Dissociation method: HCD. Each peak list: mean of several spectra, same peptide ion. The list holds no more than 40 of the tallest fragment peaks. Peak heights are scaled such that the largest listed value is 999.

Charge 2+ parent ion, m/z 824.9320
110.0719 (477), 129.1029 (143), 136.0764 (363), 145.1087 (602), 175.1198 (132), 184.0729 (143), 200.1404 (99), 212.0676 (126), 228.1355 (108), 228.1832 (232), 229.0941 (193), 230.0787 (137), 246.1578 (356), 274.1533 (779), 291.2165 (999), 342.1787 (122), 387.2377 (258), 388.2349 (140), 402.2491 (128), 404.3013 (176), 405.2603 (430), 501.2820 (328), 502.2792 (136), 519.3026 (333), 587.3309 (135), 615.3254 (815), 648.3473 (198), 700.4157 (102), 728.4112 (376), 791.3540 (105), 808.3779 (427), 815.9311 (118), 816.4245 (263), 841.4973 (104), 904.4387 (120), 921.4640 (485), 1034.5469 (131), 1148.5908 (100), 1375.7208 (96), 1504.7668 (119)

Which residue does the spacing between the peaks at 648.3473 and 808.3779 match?
The spacing of 160.0306 matches cysteine (C) with carbamidomethylation, whose residue mass is 160.0306.

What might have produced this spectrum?
[+144.1021]-EINNILC[+57.0215]ENNK[+144.1021]
Estimated confidence: confident

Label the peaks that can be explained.
y1	291.2165
b4	615.3254
b1	274.1533
tag ion	145.1087
y6	921.4640
y2	405.2603
y5	808.3779
b5	728.4112
a1	246.1578
y3	519.3026
b3	501.2820
precursor-NH3++	816.4245
b2	387.2377
y4	648.3473
int(NN)	229.0941
y2-NH3	388.2349
y3-NH3	502.2792
a4	587.3309
y7	1034.5469
int(INN)	342.1787
y6-NH3	904.4387
precursor-H2O++	815.9311
int(IN)	228.1355
y5-NH3	791.3540
b6	841.4973
a5	700.4157
y8	1148.5908
int(IN-CO)	200.1404
y10	1375.7208

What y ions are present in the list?
y1, y2, y3, y4, y5, y6, y7, y8 and y10.

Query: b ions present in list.
b1, b2, b3, b4, b5 and b6.